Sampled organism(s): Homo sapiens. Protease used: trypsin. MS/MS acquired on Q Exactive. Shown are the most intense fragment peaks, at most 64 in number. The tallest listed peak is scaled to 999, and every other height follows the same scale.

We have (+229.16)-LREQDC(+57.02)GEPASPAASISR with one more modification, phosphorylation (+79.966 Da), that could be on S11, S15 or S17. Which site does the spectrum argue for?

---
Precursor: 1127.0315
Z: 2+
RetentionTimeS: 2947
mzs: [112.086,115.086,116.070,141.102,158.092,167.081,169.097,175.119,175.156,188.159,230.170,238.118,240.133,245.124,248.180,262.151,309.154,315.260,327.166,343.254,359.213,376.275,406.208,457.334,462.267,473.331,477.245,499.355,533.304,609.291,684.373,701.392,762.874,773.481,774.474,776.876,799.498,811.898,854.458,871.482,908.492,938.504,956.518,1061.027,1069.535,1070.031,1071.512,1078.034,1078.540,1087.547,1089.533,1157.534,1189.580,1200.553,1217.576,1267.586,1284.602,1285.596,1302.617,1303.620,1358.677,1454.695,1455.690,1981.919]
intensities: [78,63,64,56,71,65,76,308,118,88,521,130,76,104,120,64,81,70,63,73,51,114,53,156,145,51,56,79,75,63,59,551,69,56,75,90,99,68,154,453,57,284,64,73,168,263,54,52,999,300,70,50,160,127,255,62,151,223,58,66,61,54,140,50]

(+229.16)-LREQDC(+57.02)GEPAS(+79.97)PAASISR, modified at S11. Localization to S11 is in line with y_4 at 462.267, y_5 at 533.304 and y_7 at 701.392; localization to S15 is not. A modification at S11 accounts for y_4 at 462.267, y_5 at 533.304 and y_7 at 701.392, whereas one at S17 does not.

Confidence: very high
Fragment assignments: 701.392 y_7, 230.170 tag ion, 871.482 b_5, 175.119 y_1, 938.504 y_10-H3PO4, 1217.576 b_8, 1285.596 y_13-H3PO4 iso1, 1189.580 a_8, 854.458 b_5-NH3, 1284.602 y_13-H3PO4, 462.267 y_4, 1200.553 b_8-NH3, 245.124 y_2-NH3, 499.355 b_2, 112.086 immonium R-NH3, 240.133 int(PAA), 533.304 y_5, 343.254 b_1, 158.092 y_1-NH3, 315.260 a_1, 811.898 b_13-H3PO4(2+), 262.151 y_2, 327.166 int(PAAS), 684.373 y_7-NH3, 1071.512 b_7-NH3, 1454.695 b_11-H3PO4, 1078.034 parent-H3PO4(2+)